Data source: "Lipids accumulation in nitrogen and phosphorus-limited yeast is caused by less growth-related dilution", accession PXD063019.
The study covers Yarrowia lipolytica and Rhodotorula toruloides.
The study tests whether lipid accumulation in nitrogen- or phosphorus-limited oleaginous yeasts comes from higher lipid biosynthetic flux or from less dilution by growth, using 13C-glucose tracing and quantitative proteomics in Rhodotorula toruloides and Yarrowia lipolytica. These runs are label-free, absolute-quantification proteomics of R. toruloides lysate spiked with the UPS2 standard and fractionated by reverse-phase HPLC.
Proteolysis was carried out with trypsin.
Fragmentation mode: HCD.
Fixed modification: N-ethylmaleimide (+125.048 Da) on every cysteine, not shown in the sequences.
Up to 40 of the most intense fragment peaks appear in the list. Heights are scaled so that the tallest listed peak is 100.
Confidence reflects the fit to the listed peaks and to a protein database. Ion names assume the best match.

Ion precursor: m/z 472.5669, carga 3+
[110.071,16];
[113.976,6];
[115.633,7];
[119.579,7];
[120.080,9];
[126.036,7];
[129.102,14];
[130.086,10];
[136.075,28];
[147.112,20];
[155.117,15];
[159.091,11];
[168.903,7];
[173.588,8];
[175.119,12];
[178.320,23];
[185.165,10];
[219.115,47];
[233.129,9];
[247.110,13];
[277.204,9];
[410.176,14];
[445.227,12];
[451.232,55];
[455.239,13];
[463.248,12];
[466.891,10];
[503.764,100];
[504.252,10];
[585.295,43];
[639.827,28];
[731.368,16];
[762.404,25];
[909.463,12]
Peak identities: 147.112 (y1 +K), 762.404 (y7), 909.463 (y8 +F), 455.239 (y8++), 503.764 (y9++ +P), 585.295 (y10++ +Y), 247.110 (b2 +M[+15.9949]V), 410.176 (b3 +Y), 129.102 (y1-H2O), 130.086 (y1-NH3), 219.115 (a2), 451.232 (precursor-CH4SO+++), 466.891 (precursor-NH3+++), 110.071 (imm(H)), 120.080 (imm(F)), 136.075 (imm(Y))
Top candidate: M[+15.9949]VYPFGGHHVQK (highly likely)
Mass error: -1.9 ppm; Bonds covered: 5 of 11; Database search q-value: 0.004; Precursor neutral mass: 1414.679 Da; Residues the ladder does not order: M1-V2, G6-Q11